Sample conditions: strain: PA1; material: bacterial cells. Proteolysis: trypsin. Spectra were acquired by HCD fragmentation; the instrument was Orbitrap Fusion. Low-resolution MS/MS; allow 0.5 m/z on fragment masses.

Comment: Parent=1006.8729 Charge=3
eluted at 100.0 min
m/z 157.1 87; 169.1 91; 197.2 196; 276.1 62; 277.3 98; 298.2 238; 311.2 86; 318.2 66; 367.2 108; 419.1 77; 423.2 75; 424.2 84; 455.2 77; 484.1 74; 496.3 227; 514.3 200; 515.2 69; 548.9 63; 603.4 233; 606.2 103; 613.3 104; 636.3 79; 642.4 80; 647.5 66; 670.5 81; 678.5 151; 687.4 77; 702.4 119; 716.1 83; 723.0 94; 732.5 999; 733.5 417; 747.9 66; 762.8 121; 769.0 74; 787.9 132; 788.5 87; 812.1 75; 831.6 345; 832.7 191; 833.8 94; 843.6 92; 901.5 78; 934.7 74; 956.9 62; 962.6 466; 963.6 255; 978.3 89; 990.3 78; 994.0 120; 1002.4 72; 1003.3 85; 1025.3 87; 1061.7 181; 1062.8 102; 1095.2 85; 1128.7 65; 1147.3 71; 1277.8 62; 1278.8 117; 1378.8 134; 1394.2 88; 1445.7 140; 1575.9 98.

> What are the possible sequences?
#1 AIFEAAVQAAKDTGAPVTSEVMVPLVFTR (almost certain)

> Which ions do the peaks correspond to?
y2 276.1, y3 423.2, y5^2+ 318.2, y6 732.5, y7 831.6, y8 962.6, y9 1061.7, y11 1277.8, y12 1378.8, y14^2+ 787.9, y21^2+ 1095.2, b6 603.4, b7 702.4, b9 901.5, b14^2+ 687.4, b15^2+ 723.0, b5-H2O 514.3, b14-H2O^2+ 678.5, b17-H2O^2+ 812.1, a2 or y1-H2O 157.1, b5-H2O M+1 515.2, y6 M+1 733.5, y7 M+1 832.7, y8 M+1 963.6, y9 M+1 1062.8

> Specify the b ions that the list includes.
b6, b7, b9, b14 and b15.